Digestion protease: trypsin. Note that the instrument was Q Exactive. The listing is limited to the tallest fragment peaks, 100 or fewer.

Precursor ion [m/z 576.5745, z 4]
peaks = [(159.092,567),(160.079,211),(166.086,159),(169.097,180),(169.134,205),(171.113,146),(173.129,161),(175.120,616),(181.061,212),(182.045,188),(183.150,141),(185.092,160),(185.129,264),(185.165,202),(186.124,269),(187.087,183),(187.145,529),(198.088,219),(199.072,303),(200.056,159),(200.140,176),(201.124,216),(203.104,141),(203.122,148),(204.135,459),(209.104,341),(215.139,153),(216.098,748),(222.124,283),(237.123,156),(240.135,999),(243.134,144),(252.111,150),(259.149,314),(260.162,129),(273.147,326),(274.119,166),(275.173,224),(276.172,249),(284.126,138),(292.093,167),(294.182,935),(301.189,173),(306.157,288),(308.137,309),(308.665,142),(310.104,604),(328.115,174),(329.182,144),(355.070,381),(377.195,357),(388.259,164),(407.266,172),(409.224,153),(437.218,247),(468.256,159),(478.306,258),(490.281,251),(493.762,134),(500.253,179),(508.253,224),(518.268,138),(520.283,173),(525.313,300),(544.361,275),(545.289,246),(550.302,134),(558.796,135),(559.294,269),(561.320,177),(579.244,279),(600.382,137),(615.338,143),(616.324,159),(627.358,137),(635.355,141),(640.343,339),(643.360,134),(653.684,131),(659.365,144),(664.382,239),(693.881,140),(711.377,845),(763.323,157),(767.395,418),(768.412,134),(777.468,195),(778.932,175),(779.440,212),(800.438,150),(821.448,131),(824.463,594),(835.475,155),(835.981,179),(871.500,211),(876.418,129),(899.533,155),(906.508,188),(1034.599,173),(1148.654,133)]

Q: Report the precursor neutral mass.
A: Result 2302.269 Da; calc: (m/z − 1.00728) × 4.

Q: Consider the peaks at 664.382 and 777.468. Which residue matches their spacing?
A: The residue mass of leucine or isoleucine (L/I) is 113.084, which matches the gap of 113.086.

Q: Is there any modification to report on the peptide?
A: None.

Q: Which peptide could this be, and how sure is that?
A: EKPAHALAVTHNKELWAIFK
Certainty: firm, 99%
Also possible: nothing close

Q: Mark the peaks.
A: y2 = 294.18; y3 = 407.27; y3^2 = 204.14; y4 = 478.31; y5 = 664.38; y6 = 777.47; y7 = 906.51; y8 = 1034.60; y9 = 1148.65; y10^2 = 643.36; y11^2 = 693.88; y13^2 = 778.93; y14^2 = 835.48; y2-18 = 276.17; b2-18 = 240.14; b3-18^2 = 169.10; b5-18 = 545.29; b5-18^2 = 273.15; b6-18 = 616.32; b6-18^2 = 308.67; b8-18 = 800.44; internal-PAH = 306.16; internal-PAHA = 377.20; internal-PAHAL = 490.28; internal-ELWA = 500.25; Imm-W = 159.09; y13^2 M+1 = 779.44; y14^2 M+1 = 835.98

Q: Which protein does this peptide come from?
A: Lipoprotein (NITMOv2_4118, A0A0K2GHS3), residues 91 to 110.

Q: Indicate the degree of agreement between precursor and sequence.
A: The theoretical m/z is 576.5719, which gives an error of +4.5 ppm.

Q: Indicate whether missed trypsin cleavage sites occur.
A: Missed after K13; count 1.